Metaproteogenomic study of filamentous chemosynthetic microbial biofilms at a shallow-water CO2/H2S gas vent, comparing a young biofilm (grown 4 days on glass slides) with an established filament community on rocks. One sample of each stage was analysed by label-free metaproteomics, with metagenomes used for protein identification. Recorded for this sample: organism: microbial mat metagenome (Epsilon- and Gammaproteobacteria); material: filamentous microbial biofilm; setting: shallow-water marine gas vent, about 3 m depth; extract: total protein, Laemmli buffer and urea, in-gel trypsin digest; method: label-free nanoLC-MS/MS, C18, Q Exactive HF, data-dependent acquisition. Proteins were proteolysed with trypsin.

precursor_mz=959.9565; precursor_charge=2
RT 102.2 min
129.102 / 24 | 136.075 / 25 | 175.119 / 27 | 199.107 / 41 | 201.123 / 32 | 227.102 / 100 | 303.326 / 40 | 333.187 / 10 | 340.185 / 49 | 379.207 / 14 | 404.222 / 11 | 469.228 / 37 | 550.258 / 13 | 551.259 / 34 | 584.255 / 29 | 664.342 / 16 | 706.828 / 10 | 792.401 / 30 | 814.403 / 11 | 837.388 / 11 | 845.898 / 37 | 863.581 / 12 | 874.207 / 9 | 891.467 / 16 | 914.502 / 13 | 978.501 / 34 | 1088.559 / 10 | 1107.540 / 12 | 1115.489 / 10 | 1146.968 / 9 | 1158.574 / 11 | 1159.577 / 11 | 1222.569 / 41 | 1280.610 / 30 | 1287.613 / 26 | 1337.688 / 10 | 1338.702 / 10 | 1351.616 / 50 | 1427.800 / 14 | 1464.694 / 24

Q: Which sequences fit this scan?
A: EVPEIEDESVQIM(ox)ASAR
Assignment confidence: fairly confident, 90%

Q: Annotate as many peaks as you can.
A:
ion	m/z
y1	175.119
internal PE-28	199.107
a2	201.123
internal PE	227.102
y3	333.187
internal PEI	340.185
y4	404.222
internal PEIE	469.228
y5	551.259
internal PEIED	584.255
y6	664.342
y7	792.401
y15-17^2	837.388
y15^2	845.898
y8	891.467
y9-64	914.502
y9	978.501
y10	1107.540
y11-64	1158.574
y11-64 M+1	1159.577
y11	1222.569
y12-64	1287.613
y12	1351.616
y13	1464.694

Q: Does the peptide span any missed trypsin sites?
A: Missed sites: 0.

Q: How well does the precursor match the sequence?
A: Against the calculated m/z of 959.9568, the error is -0.3 ppm.